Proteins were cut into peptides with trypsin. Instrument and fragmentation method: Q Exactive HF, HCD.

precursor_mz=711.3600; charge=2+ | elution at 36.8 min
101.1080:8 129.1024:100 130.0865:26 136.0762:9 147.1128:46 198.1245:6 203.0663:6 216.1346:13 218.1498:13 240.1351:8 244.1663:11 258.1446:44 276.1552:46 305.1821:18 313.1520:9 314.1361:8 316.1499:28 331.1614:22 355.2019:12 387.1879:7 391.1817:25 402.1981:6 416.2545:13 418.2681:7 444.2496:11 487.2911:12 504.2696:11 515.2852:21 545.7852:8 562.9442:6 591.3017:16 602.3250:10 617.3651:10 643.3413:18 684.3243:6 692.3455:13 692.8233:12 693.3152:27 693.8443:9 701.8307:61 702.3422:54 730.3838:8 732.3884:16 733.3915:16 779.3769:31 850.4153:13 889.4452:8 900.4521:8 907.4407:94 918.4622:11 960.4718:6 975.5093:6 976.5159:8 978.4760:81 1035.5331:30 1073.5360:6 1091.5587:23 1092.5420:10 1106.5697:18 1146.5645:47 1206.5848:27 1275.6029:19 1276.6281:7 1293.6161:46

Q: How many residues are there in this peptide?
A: 14 residues long.

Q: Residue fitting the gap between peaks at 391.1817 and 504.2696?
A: The residue mass of leucine or isoleucine (L/I) is 113.0841, which matches the gap of 113.0879.

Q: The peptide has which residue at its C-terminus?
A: Lysine (K).

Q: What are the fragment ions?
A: 129.10 [y1-H2O] | 907.44 [y9] | 978.48 [y10] | 1146.56 [b12] | 276.16 [y2] | 1293.62 [y13] | 147.11 [y1] | 258.14 [y2-H2O] | 779.38 [y7] | 316.15 [int. SDL] | 1206.58 [y12] | 130.09 [y1-NH3] | 391.18 [y3] | 1091.56 [y11] | 331.16 [b3] | 515.29 [b5] | 1275.60 [b13] | 643.34 [b7] | 591.30 [y5] | 850.42 [y8] | 216.13 [b2] | 692.35 [y6] | 487.29 [a5] | 504.27 [y4] | 444.25 [b4] | 918.46 [b10] | 313.15 [b3-H2O] | 101.11 [a1] | 314.14 [b3-NH3] | 900.45 [b10-H2O] | 387.19 [int. SDLA] | 198.12 [b2-H2O] | 203.07 [int. SD] | 960.47 [y10-H2O]

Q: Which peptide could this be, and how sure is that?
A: KSDLAGASTSLDEK
Posterior probability: 99%

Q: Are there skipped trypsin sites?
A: Number missed: 1, directly after K1.